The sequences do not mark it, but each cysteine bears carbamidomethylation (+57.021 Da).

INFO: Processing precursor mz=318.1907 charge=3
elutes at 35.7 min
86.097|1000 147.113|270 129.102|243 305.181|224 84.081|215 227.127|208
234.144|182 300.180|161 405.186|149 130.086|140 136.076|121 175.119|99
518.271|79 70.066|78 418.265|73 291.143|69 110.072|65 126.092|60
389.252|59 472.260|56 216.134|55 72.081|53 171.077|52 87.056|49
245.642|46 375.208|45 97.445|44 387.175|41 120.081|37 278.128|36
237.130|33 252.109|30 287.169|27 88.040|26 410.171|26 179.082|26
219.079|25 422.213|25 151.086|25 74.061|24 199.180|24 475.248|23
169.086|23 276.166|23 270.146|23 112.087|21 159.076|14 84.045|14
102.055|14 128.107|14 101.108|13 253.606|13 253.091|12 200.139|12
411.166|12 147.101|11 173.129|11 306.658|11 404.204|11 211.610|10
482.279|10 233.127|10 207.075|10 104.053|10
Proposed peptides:
1. [+42.0106]-KHNLLASK [moderate, 80%]
2. K[+42.0106]HNLLASK [very weak, 5%]
The site of the modification is ambiguous.
Protein match: Spectrin beta chain, non-erythrocytic 1 (Sptbn1, Q62261) | Location: 1478-1485 | Precursor neutral mass: 951.550 Da
Matched peaks (first sequence): 86.097 = imm(L/I), 147.113 = y1, 129.102 = y1-H2O, 305.181 = y3, 84.081 = imm(K-NH3), 234.144 = y2, 405.186 = b3-NH3, 130.086 = y1-NH3, 518.271 = b4-NH3, 418.265 = y4, 291.143 = b2-NH3, 110.072 = imm(H), 216.134 = y2-H2O, 87.056 = imm(N), 252.109 = internal HN, 287.169 = y3-H2O, 422.213 = b3, 74.061 = y1++, 159.076 = internal AS, 101.108 = imm(K), 404.204 = b3-H2O, 211.610 = b3++

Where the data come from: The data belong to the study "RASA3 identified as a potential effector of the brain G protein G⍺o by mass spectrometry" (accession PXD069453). The sample was prepared from Mus musculus. The study asks whether activated Gαo directly binds effector proteins in the brain. Gαo complexes were immunopurified from mouse brain lysates pretreated with GDP or GTPγS, with control IgG immunoprecipitations as negative controls, in triplicate, and analysed by LC-MS/MS to find proteins enriched with active Gαo. The sample: material: whole brain lysate immunoprecipitate; treatment: anti-Gαo IP, GDP; dose: 100 µM nucleotide; extract: gel plug in-gel tryptic digest. The enzyme used for digestion was trypsin. Setup: Q Exactive Plus, HCD.